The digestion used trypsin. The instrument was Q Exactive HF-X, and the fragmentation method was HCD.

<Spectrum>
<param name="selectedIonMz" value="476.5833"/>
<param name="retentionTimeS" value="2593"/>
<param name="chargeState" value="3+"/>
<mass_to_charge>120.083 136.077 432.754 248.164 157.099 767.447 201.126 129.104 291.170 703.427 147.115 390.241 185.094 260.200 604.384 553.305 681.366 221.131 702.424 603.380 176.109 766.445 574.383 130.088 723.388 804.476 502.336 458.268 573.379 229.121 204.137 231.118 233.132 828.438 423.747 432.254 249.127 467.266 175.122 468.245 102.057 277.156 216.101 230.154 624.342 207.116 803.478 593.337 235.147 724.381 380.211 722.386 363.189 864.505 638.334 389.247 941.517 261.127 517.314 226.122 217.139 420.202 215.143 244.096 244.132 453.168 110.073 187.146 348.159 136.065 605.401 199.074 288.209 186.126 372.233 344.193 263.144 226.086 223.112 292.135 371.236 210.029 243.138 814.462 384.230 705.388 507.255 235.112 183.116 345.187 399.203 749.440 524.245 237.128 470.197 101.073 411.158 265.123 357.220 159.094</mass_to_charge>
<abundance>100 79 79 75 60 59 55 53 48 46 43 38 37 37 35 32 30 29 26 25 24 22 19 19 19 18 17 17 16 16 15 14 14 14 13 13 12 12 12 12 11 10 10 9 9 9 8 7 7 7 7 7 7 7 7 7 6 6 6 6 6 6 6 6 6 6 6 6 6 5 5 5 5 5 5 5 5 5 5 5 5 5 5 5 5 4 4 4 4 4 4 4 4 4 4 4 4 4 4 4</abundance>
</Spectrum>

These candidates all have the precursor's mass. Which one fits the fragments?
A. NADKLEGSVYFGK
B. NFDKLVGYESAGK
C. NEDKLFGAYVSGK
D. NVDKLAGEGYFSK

Candidate C.

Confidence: 0.99
Fragment ions:
- 102.06: immonium E
- 120.08: immonium F
- 129.10: y(1)-H2O
- 130.09: y(1)-NH3
- 136.08: immonium Y
- 147.12: y(1)
- 186.13: y(2)-H2O
- 204.14: y(2)
- 216.10: a(2)
- 226.09: b(2)-H2O
- 226.12: internal-VSG-H2O
- 235.11: b(4)-H2O++
- 244.10: b(2)
- 244.13: internal-VSG
- 277.16: y(5)++
- 291.17: y(3)
- 292.14: internal-GAY
- 357.22: internal-DKL
- 372.23: y(4)-H2O
- 390.24: y(4)
- 470.20: b(4)-NH3
- 553.31: y(5)
- 624.34: y(6)
- 681.37: y(7)
- 828.44: y(8)
- 941.52: y(9)
Apparently also in the isolation window: SPYTIELK, 2+, precursor 475.77. Ions: b(2) 185.09, y(2) 260.20, b(3) 348.16, y(3) 389.25, y(5) 603.38, y(6) 766.45